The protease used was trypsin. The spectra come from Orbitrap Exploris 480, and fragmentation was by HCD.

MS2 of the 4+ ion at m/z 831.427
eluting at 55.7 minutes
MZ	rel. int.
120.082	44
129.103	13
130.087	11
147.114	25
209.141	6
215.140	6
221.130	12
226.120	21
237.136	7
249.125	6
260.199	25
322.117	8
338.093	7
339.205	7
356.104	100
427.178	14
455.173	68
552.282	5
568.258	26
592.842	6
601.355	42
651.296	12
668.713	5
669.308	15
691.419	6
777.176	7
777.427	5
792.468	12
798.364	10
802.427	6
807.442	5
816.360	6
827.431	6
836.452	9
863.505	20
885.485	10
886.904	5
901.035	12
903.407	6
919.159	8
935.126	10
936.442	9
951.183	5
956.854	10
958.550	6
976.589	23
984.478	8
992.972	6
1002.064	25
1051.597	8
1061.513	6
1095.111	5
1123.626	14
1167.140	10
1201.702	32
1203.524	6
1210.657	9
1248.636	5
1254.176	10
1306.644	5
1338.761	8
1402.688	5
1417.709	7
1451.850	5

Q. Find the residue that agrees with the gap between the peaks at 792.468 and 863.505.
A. Subtraction gives 71.037, which matches the residue mass of alanine (A) (71.037).

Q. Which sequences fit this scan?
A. DCHVLTFSSSGSVSDHLVLHPQLATGNFIIK (0.99)

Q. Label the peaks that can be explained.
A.
* 120.082 = immonium F
* 129.103 = y1-H2O
* 130.087 = y1-NH3
* 147.114 = y1
* 209.141 = internal HV-CO
* 215.140 = internal LT
* 221.130 = internal TF-CO
* 226.120 = internal PQ
* 237.136 = internal HV
* 249.125 = internal TF
* 260.199 = y2
* 338.093 = b3-H2O
* 339.205 = internal PQL
* 356.104 = b3
* 427.178 = a4
* 455.173 = b4
* 568.258 = b5
* 592.842 = y11-NH3²⁺
* 601.355 = y11²⁺
* 651.296 = b6-H2O
* 669.308 = b6
* 691.419 = y6
* 792.468 = y7
* 798.364 = b7-H2O
* 807.442 = y23³⁺
* 836.452 = y24³⁺
* 863.505 = y8
* 886.904 = b17²⁺
* 901.035 = y16²⁺
* 903.407 = b8
* 919.159 = y26³⁺
* 935.126 = b27³⁺
* 936.442 = b18²⁺
* 956.854 = y27³⁺
* 958.550 = y17²⁺
* 976.589 = y9
* 1002.064 = y18²⁺
* 1051.597 = y19²⁺
* 1061.513 = b20²⁺
* 1095.111 = y20²⁺
* 1123.626 = y21²⁺
* 1167.140 = y22²⁺
* 1201.702 = y11
* 1203.524 = b12-H2O
* 1210.657 = y23²⁺
* 1254.176 = y24²⁺
* 1338.761 = y12
* 1451.850 = y13

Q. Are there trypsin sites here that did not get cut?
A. The peptide contains none.

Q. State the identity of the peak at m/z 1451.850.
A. The peak at m/z 1451.850 comes from y13, that is, the last 13 residues (LHPQLATGNFIIK), charge 1+.